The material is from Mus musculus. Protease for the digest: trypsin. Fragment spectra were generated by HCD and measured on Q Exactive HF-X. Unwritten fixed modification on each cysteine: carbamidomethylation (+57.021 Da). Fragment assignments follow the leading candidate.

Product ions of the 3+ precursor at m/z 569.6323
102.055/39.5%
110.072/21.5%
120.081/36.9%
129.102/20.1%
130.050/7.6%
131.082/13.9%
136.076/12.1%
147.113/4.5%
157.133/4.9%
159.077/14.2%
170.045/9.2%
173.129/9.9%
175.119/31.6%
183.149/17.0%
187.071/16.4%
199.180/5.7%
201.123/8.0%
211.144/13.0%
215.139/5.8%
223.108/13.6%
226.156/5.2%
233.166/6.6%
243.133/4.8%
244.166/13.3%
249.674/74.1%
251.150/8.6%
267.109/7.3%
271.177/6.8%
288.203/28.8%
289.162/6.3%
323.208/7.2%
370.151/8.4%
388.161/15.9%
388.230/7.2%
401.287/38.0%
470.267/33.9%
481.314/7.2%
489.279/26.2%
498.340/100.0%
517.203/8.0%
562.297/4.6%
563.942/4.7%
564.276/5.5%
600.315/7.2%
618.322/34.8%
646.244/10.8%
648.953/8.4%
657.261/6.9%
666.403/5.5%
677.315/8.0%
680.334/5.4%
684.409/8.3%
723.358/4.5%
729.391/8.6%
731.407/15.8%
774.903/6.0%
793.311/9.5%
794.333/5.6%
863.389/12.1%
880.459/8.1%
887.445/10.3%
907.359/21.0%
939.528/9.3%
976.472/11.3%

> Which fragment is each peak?
175.119 = y1 +R | 289.162 = y2 +N | 388.230 = y3 +V | 489.279 = y4 +T | 618.322 = y5 +E | 731.407 = y6 +L | 774.903 = y13(2+) | 159.077 = b2 +SA | 863.389 = b8 | 976.472 = b9 +L | 600.315 = y5-H2O | 388.161 = b7-NH3(2+) | 131.082 = a2 | 102.055 = imm(E) | 120.081 = imm(F)

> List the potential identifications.
SAFNEKDALLETVNR
Conf.: 0.90
Probably mixed in: SYHEEFNPPKEPMKDDITGEPLIR, 5+, precursor 569.28. Ions: 288.203 = y2 | 401.287 = y3 | 498.340 = y4 | 517.203 = b4 | 646.244 = b5 | 793.311 = b6 | 907.359 = b7